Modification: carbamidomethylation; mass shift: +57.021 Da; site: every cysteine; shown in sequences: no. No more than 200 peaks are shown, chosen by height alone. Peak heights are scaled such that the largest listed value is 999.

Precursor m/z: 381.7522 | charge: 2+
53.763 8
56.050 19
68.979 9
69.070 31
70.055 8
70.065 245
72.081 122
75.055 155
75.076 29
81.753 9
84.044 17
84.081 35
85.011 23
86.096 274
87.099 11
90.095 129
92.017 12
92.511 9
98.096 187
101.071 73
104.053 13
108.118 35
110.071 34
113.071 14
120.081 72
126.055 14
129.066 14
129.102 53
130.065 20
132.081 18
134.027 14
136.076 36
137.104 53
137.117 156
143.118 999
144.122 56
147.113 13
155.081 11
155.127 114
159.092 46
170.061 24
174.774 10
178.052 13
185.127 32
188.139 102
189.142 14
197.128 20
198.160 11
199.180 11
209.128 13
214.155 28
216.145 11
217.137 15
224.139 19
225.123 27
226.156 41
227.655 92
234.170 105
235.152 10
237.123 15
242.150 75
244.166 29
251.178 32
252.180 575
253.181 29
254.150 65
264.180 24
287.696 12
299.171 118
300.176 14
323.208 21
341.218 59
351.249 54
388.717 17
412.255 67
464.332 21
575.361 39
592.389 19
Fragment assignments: y1 at 155.127, y2 at 252.180, y3 at 351.249, y4 at 464.332, b2 at 129.066, b3 at 242.150, b4 at 299.171, b5 at 412.255, y1-H2O at 137.117, y2-H2O at 234.170, y2-NH3 at 235.152, b3-H2O at 224.139, a2 at 101.071, a3 at 214.155, imm. P at 70.065, imm. V at 72.081, imm. L/I at 86.096, imm. L/I M+1 at 87.099, y2 M+1 at 253.181, b4 M+1 at 300.176
Suggested sequence: GAIGLVPK(+8), firm
Mods: a heavy SILAC label on K8
Chemical formula: C29[13C]6H63N7[15N]2O9
Theoretical neutral mass: 761.4891 Da
Error: +1.0 ppm
Matched intensity: 42%
From protein: Src kinase-associated phosphoprotein 2 (SKAP2, O75563)
Organism: Homo sapiens
Precursor neutral mass: 761.490 Da

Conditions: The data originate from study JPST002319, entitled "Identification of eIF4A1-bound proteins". Sample source (organism): Homo sapiens. Sample details: strain: HEK293; material: cells; extract: streptavidin pulldown; silac mix: light naive cells vs heavy SBP-tagged eIF4A1-expressing cells. Digestion protease: trypsin. Instrument of acquisition: Q Exactive.